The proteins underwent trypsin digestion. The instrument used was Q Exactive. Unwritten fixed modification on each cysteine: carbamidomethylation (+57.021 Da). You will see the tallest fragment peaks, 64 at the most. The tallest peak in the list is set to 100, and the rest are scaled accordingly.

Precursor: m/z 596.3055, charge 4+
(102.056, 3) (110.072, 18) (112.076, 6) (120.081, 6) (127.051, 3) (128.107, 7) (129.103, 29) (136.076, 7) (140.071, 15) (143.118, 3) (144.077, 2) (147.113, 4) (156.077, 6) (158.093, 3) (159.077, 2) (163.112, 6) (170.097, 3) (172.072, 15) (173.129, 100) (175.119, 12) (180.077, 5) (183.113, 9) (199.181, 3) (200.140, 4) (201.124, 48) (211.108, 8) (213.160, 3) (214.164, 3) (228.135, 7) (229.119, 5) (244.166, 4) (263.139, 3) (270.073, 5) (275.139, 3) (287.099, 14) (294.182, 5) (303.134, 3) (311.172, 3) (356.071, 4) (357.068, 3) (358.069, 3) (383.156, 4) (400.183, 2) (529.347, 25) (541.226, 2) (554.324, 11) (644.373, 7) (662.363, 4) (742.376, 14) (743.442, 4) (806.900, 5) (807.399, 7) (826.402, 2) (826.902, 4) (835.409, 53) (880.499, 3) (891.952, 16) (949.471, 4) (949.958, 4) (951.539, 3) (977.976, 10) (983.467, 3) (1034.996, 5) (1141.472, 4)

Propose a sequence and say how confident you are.
SLLNGDIGECTDRAHVDIQLR 99%

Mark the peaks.
mz,ion
102.056,immonium E
110.072,immonium H
144.077,NG-28 internal
158.093,y1-17
172.072,NG internal
173.129,a2
175.119,y1
183.113,b2-18
200.140,LN-28 internal
201.124,b2
228.135,LN internal
229.119,DI internal
287.099,NGD internal
400.183,LNGD internal
529.347,y4
554.324,y9^2+
644.373,y5
662.363,y11^2+
742.376,y12^2+
743.442,y6
806.900,y13^2+
807.399,y13^2+ iso1
826.402,y14-18^2+
826.902,y14-17^2+
835.409,y14^2+
880.499,y7
891.952,y15^2+
949.471,y16^2+
951.539,y8
977.976,y17^2+
1034.996,y18^2+

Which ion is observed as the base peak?
m/z 173.129 represents a2, namely the first 2 residues (SL), charge 1+, minus CO.

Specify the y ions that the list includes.
y1, y4, y5, y6, y7, y8, y9, y11, y12, y13, y14, y15, y16, y17 and y18.